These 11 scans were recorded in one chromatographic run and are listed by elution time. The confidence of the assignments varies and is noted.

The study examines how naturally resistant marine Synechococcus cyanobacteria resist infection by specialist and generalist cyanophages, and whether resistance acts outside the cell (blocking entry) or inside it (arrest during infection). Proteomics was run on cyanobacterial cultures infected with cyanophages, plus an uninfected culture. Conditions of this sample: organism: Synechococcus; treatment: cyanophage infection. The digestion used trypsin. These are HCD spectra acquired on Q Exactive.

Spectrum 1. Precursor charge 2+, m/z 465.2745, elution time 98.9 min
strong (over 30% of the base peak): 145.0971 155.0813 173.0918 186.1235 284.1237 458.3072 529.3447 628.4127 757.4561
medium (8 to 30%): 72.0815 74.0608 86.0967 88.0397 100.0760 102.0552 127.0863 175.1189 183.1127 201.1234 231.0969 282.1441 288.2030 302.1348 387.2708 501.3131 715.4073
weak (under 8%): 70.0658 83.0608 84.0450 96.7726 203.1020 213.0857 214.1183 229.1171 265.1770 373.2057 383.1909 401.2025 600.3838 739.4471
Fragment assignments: {"y1": 175.1189, "y2": 288.2030, "y3": 387.2708, "y4": 458.3072, "y5": 529.3447, "y5²⁺": 265.1770, "y6": 628.4127, "y7": 757.4561, "b2": 173.0918, "b3": 302.1348, "b4": 401.2025, "y7-H2O": 739.4471, "b2-H2O": 155.0813, "b3-H2O": 284.1237, "b4-H2O": 383.1909, "a2": 145.0971, "a4": 373.2057, "EV-CO internal": 201.1234, "TE-CO internal": 203.1020, "TE-H2O internal": 213.0857, "EV internal": 229.1171, "TE internal": 231.0969, "immonium V": 72.0815, "immonium T": 74.0608, "immonium E-H2O": 84.0450, "immonium L/I": 86.0967, "immonium E": 102.0552}
Likeliest peptide: ATEVAAVLR (prob. 99%)
Formula: C40H72N12O13

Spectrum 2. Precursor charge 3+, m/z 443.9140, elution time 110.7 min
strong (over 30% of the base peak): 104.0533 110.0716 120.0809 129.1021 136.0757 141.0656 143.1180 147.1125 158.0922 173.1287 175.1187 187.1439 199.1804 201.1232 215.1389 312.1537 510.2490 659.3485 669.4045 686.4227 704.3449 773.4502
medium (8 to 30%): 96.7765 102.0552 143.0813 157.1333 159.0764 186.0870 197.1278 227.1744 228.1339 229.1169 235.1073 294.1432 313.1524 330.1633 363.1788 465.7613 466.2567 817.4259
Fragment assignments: {"y1": 175.1187, "y5": 704.3449, "y6": 817.4259, "y7²⁺": 465.7613, "b2": 186.0870, "a2": 158.0922, "immonium H": 110.0716, "immonium Y": 136.0757}
Likeliest peptide: NATLLITHYQR (prob. 99%)
Formula: C59H96N18O17

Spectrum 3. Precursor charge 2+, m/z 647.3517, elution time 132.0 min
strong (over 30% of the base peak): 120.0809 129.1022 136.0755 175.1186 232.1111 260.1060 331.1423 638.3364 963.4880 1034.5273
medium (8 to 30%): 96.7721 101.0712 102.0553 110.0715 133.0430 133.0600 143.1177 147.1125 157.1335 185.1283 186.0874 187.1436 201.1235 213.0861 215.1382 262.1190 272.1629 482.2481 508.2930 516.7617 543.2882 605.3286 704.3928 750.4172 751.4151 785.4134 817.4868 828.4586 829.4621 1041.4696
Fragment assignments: {"y1": 175.1186, "y4": 508.2930, "y6": 750.4172, "b5": 543.2882, "b7": 785.4134, "parent-NH3²⁺": 638.3364, "IGT internal": 272.1629, "immonium E": 102.0553, "immonium Y": 136.0755, "y6 isotope": 751.4151}
Likeliest peptide: RIGTDLEGYIR via the M+1 peak (prob. 40%)

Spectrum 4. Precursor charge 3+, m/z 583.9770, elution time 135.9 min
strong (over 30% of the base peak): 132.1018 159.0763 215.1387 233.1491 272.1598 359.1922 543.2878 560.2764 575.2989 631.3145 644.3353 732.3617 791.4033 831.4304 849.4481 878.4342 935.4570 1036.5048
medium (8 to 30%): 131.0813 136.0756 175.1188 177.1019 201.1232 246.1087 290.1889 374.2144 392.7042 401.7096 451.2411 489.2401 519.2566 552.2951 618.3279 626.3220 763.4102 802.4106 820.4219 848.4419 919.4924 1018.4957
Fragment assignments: {"y1": 175.1188, "y4": 374.2144, "y5": 489.2401, "y6": 560.2764, "y7": 631.3145, "y8": 732.3617, "y9": 831.4304, "b4": 519.2566, "b5": 618.3279, "b7": 820.4219, "b8": 919.4924, "b7-H2O": 802.4106, "b7-H2O²⁺": 401.7096, "b8-H2O²⁺": 451.2411, "VTA internal": 272.1598}
Likeliest peptide: M(+15.99)K(+57.02)SVVTTVVTAADAAGR (prob. 50%) or (+57.02)-M(+15.99)KSVVTTVVTAADAAGR (prob. 20%)
Positional isomers that this scan does not fully resolve.

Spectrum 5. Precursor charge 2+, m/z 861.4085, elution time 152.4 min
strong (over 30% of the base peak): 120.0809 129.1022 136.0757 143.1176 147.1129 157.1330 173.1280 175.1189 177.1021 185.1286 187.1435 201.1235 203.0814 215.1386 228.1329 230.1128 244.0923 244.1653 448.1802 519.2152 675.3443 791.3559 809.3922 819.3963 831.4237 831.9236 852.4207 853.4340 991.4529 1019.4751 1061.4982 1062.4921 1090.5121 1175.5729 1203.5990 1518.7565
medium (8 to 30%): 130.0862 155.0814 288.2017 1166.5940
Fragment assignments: {"y1": 175.1189, "y7": 791.3559, "y9": 1019.4751, "y10": 1090.5121, "y11": 1203.5990, "b3": 448.1802, "b4": 519.2152, "a1": 177.1021, "immonium F": 120.0809}
Likeliest peptide: (+57.02)-FNEALADITNDANTR (prob. 35%)

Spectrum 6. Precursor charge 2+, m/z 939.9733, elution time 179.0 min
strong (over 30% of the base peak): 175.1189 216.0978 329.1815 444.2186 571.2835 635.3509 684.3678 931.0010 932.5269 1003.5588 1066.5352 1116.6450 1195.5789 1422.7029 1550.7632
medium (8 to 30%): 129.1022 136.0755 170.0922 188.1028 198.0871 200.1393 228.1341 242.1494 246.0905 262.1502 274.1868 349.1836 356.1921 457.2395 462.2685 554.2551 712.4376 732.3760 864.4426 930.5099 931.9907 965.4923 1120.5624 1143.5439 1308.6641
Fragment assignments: {"y1": 175.1189, "y2": 262.1502, "y3": 349.1836, "y4": 462.2685, "y8": 864.4426, "y9": 965.4923, "y10": 1066.5352, "y11": 1195.5789, "y12": 1308.6641, "y13": 1422.7029, "y14": 1550.7632, "b2": 216.0978, "b3": 329.1815, "b4": 457.2395, "b5": 571.2835, "b6": 684.3678, "b2-H2O": 198.0871, "b5-NH3": 554.2551, "a2": 188.1028, "NI-CO internal": 200.1393, "NI internal": 228.1341, "IQ internal": 242.1494, "IQN internal": 356.1921}
Likeliest peptide: (+57.02)-SAIQNIETTSSEVLSSR (prob. 70%)

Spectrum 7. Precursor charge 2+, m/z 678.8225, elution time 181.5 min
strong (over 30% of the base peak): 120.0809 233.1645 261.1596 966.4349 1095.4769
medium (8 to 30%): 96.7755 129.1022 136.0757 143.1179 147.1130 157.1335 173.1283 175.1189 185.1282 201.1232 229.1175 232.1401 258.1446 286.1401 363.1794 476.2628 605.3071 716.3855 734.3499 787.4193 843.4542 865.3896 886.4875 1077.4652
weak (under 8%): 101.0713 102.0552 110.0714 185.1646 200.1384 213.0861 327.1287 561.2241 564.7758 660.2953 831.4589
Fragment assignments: {"y1": 175.1189, "y2": 232.1401, "y3": 363.1794, "y4": 476.2628, "y5": 605.3071, "y6": 734.3499, "y7": 865.3896, "y8": 966.4349, "y9": 1095.4769, "b2": 261.1596, "y9-H2O": 1077.4652, "a2": 233.1645, "immonium E": 102.0552, "immonium F": 120.0809}
Likeliest peptide: FIETMEELMGR via the M+1 peak (prob. 99%)
Formula: C58H94N14O19S2

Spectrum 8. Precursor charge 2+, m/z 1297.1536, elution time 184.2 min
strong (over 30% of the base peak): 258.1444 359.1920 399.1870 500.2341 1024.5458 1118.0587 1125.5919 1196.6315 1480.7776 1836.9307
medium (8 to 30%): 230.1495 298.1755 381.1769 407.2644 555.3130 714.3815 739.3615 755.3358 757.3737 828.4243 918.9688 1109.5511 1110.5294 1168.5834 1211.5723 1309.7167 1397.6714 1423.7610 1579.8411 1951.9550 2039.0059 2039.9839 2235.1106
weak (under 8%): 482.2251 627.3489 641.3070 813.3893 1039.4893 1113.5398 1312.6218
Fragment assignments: {"y3": 407.2644, "y5": 627.3489, "y6": 714.3815, "y7": 828.4243, "y9": 1024.5458, "y10": 1125.5919, "y11": 1196.6315, "y12": 1309.7167, "y13": 1423.7610, "y14": 1480.7776, "y15": 1579.8411, "y17": 1836.9307, "y17²⁺": 918.9688, "y18": 1951.9550, "y19": 2039.0059, "y21": 2235.1106, "y21²⁺": 1118.0587, "y22²⁺": 1168.5834, "b2": 258.1444, "b3": 359.1920, "b5": 555.3130, "b7": 757.3737, "b13": 1397.6714, "y21-NH3²⁺": 1109.5511, "b7-H2O": 739.3615, "a2": 230.1495, "VTP internal": 298.1755, "PVSD internal": 399.1870, "PC(+57.02)VGNL internal": 641.3070}
Likeliest peptide: (+57.02)-TVTPVSDPC(+57.02)VGNLATPVNSGYFIK (prob. 65%)

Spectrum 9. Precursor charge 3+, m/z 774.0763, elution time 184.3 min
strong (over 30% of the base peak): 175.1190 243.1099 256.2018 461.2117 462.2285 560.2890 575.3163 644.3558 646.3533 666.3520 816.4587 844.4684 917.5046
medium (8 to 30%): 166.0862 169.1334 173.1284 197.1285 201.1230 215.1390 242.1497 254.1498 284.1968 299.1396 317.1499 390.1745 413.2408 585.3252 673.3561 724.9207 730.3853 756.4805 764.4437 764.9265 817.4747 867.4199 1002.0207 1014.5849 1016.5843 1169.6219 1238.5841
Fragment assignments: {"y5": 462.2285, "y6": 575.3163, "y7": 646.3533, "y9": 816.4587, "y10": 917.5046, "y11": 1016.5843, "b2": 243.1099, "b3": 390.1745, "b4": 461.2117, "b5": 560.2890, "b6": 673.3561, "y3-NH3²⁺": 166.0862, "VT-CO internal": 173.1284, "LT-H2O internal": 197.1285, "VT internal": 201.1230, "LT internal": 215.1390, "GIA internal": 242.1497, "AVL internal": 284.1968}
Likeliest peptide: NQFAVLTNGTANAVTGIALGGSNK via the M+2 peak (prob. 85%) or NQFAVLTN(+0.98)GTANAVTGIALGGSNK via the M+1 peak (prob. 5%)
A deamidated peptide is hard to tell from a heavier isotope of the unmodified one.
Formula: C99H164N30O34

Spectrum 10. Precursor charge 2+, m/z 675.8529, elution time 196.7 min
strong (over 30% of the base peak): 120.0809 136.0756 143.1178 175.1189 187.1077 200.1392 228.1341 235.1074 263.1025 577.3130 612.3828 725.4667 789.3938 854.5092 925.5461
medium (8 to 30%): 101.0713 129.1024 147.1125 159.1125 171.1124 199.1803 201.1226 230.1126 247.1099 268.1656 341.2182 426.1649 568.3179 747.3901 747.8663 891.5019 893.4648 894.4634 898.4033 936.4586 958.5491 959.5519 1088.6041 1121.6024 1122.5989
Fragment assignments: {"y1": 147.1125, "y4": 577.3130, "y6": 789.3938, "y7": 936.4586, "b2": 187.1077, "y1-H2O": 129.1024, "b3-H2O": 268.1656, "a2": 159.1125, "immonium Q": 101.0713, "immonium F": 120.0809}
Likeliest peptide: VSVQFPDPWFK via the M+1 peak (prob. 99%)
Formula: C67H92N14O16

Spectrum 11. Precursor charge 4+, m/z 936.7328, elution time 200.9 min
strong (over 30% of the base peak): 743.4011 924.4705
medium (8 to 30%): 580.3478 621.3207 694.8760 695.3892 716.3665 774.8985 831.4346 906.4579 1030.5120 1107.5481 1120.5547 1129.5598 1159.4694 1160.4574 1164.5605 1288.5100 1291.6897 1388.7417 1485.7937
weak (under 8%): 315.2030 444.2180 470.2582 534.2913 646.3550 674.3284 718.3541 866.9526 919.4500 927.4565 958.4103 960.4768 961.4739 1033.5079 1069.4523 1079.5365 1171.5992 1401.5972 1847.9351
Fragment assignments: {"y3": 315.2030, "y6": 580.3478, "y13": 1291.6897, "y13²⁺": 646.3550, "y14": 1388.7417, "y14²⁺": 694.8760, "y15": 1485.7937, "y15²⁺": 743.4011, "b12²⁺": 718.3541, "b13²⁺": 774.8985, "b14²⁺": 831.4346, "b15²⁺": 866.9526, "b16": 1847.9351, "b16²⁺": 924.4705, "b18²⁺": 1030.5120, "b20²⁺": 1129.5598, "b20-H2O²⁺": 1120.5547}
Likeliest peptide: DSERPEIVLQHMLIADPDPTPPPEGVSLEPPAPKA via the M+1 peak (prob. 90%)
Formula: C166H264N42O54S